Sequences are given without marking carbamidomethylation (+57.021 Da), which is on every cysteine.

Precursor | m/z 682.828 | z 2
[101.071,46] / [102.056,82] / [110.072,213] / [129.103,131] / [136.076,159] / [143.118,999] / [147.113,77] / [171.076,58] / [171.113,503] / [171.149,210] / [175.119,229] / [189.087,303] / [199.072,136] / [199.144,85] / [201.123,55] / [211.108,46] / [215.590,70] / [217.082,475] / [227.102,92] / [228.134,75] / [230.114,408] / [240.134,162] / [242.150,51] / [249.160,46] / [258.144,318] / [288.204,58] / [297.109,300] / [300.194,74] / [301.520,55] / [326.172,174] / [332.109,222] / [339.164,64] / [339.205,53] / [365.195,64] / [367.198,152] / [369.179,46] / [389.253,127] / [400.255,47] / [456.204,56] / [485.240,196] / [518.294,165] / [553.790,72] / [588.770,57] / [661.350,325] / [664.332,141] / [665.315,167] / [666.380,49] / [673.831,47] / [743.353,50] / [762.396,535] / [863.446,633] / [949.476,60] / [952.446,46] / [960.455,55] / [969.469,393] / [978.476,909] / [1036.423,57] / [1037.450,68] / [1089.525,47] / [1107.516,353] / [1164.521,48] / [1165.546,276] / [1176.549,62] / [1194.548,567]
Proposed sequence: GLSEDTTE[+14.0157]ETLR, probability 0.90
Modified residues: methylation on E8
Formula: C55H93N15O25
Bond coverage: 10 of 11
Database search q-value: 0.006
Residues the ladder does not order: G1-L2
Annotation:
[101.071,46] (?) / [102.056,82] (immonium E) / [110.072,213] (?) / [129.103,131] (?) / [136.076,159] (?) / [143.118,999] (a2) / [147.113,77] (?) / [171.076,58] (?) / [171.113,503] (b2) / [171.149,210] (?) / [175.119,229] (y1) / [189.087,303] (SE-CO internal) / [199.072,136] (SE-H2O internal) / [199.144,85] (?) / [201.123,55] (LS internal) / [211.108,46] (?) / [215.590,70] (?) / [217.082,475] (SE internal) / [227.102,92] (?) / [228.134,75] (?) / [230.114,408] (?) / [240.134,162] (b3-H2O) / [242.150,51] (?) / [249.160,46] (?) / [258.144,318] (b3) / [288.204,58] (y2) / [297.109,300] (?) / [300.194,74] (?) / [301.520,55] (?) / [326.172,174] (?) / [332.109,222] (SED internal) / [339.164,64] (?) / [339.205,53] (?) / [365.195,64] (?) / [367.198,152] (?) / [369.179,46] (b4-H2O) / [389.253,127] (y3) / [400.255,47] (?) / [456.204,56] (?) / [485.240,196] (?) / [518.294,165] (y4) / [553.790,72] (?) / [588.770,57] (y10-H2O^2) / [661.350,325] (y5) / [664.332,141] (?) / [665.315,167] (?) / [666.380,49] (?) / [673.831,47] (p-H2O^2) / [743.353,50] (?) / [762.396,535] (y6) / [863.446,633] (y7) / [949.476,60] (?) / [952.446,46] (?) / [960.455,55] (y8-H2O) / [969.469,393] (?) / [978.476,909] (y8) / [1036.423,57] (?) / [1037.450,68] (?) / [1089.525,47] (?) / [1107.516,353] (y9) / [1164.521,48] (?) / [1165.546,276] (?) / [1176.549,62] (y10-H2O) / [1194.548,567] (y10)

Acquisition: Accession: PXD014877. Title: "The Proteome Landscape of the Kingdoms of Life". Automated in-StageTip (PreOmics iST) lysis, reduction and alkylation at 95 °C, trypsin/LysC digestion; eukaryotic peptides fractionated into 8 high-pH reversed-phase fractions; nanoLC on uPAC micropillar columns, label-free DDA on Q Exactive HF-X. Sample conditions: organism: Gallus gallus; fraction: high-pH fraction 7. Peptides were generated by digestion with trypsin. Tandem mass spectra were obtained by HCD.